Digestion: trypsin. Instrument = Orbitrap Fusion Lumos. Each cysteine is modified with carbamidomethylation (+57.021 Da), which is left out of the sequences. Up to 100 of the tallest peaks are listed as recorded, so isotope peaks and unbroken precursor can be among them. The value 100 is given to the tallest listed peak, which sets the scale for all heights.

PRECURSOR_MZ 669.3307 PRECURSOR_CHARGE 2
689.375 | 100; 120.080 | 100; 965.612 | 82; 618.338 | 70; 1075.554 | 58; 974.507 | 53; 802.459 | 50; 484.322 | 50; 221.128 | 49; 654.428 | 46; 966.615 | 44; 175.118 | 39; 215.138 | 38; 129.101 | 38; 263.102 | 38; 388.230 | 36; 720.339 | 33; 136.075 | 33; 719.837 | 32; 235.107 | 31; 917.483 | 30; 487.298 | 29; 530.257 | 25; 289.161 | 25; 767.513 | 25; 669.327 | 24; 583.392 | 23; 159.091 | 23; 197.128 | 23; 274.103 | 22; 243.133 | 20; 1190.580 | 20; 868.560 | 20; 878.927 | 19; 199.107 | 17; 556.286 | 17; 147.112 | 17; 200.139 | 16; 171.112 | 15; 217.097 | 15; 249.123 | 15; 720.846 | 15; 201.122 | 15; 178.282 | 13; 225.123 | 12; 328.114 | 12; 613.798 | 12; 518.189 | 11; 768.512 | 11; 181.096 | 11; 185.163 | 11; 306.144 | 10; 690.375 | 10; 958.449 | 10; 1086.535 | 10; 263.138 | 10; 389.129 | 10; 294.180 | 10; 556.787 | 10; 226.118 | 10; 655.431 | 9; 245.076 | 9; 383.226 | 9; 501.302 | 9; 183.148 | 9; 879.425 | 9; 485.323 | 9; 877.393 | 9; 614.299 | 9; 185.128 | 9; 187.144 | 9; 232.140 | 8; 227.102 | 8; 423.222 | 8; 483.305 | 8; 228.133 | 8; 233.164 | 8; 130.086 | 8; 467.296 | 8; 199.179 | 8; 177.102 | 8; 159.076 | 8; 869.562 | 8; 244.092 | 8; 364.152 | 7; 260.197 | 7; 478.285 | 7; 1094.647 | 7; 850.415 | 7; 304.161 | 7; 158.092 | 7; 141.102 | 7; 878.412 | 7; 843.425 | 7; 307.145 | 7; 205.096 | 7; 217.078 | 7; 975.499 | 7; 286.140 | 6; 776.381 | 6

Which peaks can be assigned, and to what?
120.080 immonium F, 158.092 y1-NH3, 175.118 y1, 232.140 y2, 235.107 a2, 263.102 b2, 274.103 internal DTG, 286.140 internal GN(+0.98)L, 289.161 y3, 364.152 b3, 388.230 y4, 389.129 internal DTGN(+0.98), 487.298 y5, 518.189 b5-H2O, 618.338 y6, 669.327 precursor++, 689.375 y7, 690.375 y7 iso1, 802.459 y8, 917.483 y9, 974.507 y10, 1075.554 y11, 1190.580 y12

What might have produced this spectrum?
FDTGN(+0.98)LAMVVGGR
Match confidence: high, 99%

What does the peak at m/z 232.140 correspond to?
Ion y2 is the peak at m/z 232.140: the last 2 residues (GR), charge 1+.

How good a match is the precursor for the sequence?
The calculated m/z equals 669.3295; accordingly, the error equals +1.7 ppm.

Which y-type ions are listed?
y1, y2, y3, y4, y5, y6, y7, y8, y9, y10, y11 and y12.

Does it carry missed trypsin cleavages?
The peptide contains none.